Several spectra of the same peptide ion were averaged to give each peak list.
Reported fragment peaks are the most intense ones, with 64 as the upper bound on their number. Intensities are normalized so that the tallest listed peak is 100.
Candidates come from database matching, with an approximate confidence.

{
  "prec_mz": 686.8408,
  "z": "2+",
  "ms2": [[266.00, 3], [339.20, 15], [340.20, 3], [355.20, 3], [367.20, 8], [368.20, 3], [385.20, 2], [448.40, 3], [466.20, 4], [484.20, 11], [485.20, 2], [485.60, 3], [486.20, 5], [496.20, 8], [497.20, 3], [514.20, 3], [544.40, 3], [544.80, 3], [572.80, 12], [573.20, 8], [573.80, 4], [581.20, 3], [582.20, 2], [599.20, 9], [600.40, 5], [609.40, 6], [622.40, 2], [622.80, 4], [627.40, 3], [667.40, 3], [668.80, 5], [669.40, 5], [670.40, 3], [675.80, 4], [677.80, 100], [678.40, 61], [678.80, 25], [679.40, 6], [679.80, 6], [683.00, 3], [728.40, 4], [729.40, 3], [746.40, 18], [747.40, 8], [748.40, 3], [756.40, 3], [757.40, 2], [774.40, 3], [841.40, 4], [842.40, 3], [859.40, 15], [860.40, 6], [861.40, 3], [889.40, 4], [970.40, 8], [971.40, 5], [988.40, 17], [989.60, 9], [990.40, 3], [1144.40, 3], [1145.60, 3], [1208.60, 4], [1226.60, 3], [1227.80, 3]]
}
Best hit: EVGVELFDEAHK
ID confidence: 99%
Modified residues: none
Molecular formula: C61H93N15O21
Monoisotopic mass: 1371.6670 Da
Intensity explained: 54%
Bonds covered: 7 of 11
Ions assigned: y3 (355.20); b4-H2O (367.20); b4 (385.20); y4-H2O (466.20); y4 (484.20); y4 13C (485.20); a5 (486.20); b5-H2O (496.20); b5 (514.20); y10^2+ (572.80); y5-H2O (581.20); y5 (599.20); b6 (627.40); prec-H2O^2+ (677.80); y6 (746.40); y6 13C (747.40); b7-H2O (756.40); b7 (774.40); y7-H2O (841.40); y7 (859.40); y7 13C (860.40); b8 (889.40); y8-H2O (970.40); y8 (988.40); y8 13C (989.60); b11-H2O (1208.60)

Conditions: The origin of the sample is Danio rerio. The spectra were recorded with CID fragmentation. Fragment tolerance: 0.5 m/z.